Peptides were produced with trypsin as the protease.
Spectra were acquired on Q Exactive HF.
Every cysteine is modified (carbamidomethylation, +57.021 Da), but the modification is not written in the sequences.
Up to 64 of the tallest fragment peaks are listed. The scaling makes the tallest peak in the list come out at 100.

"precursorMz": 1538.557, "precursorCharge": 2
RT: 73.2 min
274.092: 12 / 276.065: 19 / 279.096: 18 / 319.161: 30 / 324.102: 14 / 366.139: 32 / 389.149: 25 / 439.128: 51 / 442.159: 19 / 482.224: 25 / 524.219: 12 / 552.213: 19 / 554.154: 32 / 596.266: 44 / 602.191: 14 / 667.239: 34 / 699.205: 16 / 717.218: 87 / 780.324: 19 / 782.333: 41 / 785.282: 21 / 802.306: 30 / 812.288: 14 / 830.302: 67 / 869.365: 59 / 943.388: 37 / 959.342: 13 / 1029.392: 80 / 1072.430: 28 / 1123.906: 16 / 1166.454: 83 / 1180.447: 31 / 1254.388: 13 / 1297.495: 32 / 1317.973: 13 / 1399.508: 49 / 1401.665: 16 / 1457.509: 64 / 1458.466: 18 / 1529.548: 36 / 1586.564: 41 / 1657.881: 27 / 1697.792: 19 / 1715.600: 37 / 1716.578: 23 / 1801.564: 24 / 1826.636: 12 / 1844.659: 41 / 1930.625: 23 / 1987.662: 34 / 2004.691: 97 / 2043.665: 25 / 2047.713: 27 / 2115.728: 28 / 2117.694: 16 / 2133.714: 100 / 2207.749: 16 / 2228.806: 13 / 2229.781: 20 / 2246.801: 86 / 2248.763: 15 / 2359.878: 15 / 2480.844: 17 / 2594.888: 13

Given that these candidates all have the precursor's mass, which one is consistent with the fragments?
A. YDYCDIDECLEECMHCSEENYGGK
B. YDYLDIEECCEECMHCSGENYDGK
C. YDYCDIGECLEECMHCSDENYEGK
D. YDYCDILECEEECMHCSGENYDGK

Chosen: D (YDYCDILECEEECMHCSGENYDGK). Looking at matched b and y ions, we get 11 for A, 19 for B, 12 for C and 31 for D.

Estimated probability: 0.99
Annotation: 319.161 (y3); 482.224 (y4); 596.266 (y5); 782.333 (y7); 869.365 (y8); 1029.392 (y9); 1166.454 (y10); 1297.495 (y11); 1457.509 (y12); 1586.564 (y13); 1715.600 (y14); 1844.659 (y15); 2004.691 (y16); 2133.714 (y17); 2246.801 (y18); 1123.906 (y18^2); 2359.878 (y19); 1180.447 (y19^2); 1317.973 (y21^2); 1399.508 (y22^2); 279.096 (b2); 442.159 (b3); 602.191 (b4); 717.218 (b5); 830.302 (b6); 943.388 (b7); 1072.430 (b8); 2047.713 (b15); 2207.749 (b16); 2480.844 (b19); 2594.888 (b20); 1826.636 (y15-H2O); 1987.662 (y16-NH3); 2115.728 (y17-H2O); 2228.806 (y18-H2O); 2229.781 (y18-NH3); 699.205 (b5-H2O); 812.288 (b6-H2O); 802.306 (a6); 1529.548 (precursor-H2O^2); 276.065 (internal CD); 324.102 (internal YC); 389.149 (internal CDI); 439.128 (internal DYC); 552.213 (internal YCDI); 554.154 (internal DYCD)